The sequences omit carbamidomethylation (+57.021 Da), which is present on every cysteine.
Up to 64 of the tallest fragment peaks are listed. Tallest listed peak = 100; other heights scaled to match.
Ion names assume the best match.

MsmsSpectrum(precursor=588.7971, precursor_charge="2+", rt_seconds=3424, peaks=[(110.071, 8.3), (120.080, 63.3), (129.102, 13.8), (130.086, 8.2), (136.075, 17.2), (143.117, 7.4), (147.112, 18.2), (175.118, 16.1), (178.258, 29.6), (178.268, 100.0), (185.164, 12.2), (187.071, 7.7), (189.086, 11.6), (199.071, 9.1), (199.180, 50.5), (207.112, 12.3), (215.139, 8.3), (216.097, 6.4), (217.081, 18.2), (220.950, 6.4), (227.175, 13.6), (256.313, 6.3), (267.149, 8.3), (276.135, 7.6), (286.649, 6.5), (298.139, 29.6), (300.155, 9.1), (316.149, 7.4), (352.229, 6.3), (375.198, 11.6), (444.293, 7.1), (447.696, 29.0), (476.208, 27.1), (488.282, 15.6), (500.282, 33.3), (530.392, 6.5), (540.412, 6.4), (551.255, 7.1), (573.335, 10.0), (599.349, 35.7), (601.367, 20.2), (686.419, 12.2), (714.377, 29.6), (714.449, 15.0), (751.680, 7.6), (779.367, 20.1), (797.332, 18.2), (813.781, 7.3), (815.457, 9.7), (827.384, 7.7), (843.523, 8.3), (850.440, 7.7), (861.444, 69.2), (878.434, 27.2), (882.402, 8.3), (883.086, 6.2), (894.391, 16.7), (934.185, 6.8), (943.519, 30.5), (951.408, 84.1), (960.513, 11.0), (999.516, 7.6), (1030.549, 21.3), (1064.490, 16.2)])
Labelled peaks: 175.118 = y1 +R | 500.282 = y4 +PVE | 599.349 = y5 +V | 714.377 = y6 +D | 861.444 = y7 +F | 960.513 = y8 +V | 217.081 = b2 +DT | 316.149 = b3 +V | 199.071 = b2-H2O | 298.139 = b3-H2O | 189.086 = a2 | 120.080 = imm(F)
Candidate: DTVFDVPVER [confident, 99%]
Mods: none
Formula: C52H81N13O18
Monoisotopic mass: 1175.5823 Da
Error: -2.2 ppm
Explained intensity: 28%
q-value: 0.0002
Source protein: Gamma-butyrobetaine dioxygenase (BBOX1, A0A2I3MQS4)
Residues: 307-316
Measured neutral mass: 1175.580 Da

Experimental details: Putamen and entorhinal cortex patches lysed in RIPA; 5 µg protein short SDS-PAGE, in-gel trypsin digestion, peptide extraction; label-free LC-MS/MS on Orbitrap Fusion Lumos. The sample: organism: Papio (baboon). Enzymatic digestion was performed using trypsin. Instrument: Orbitrap Fusion Lumos, HCD.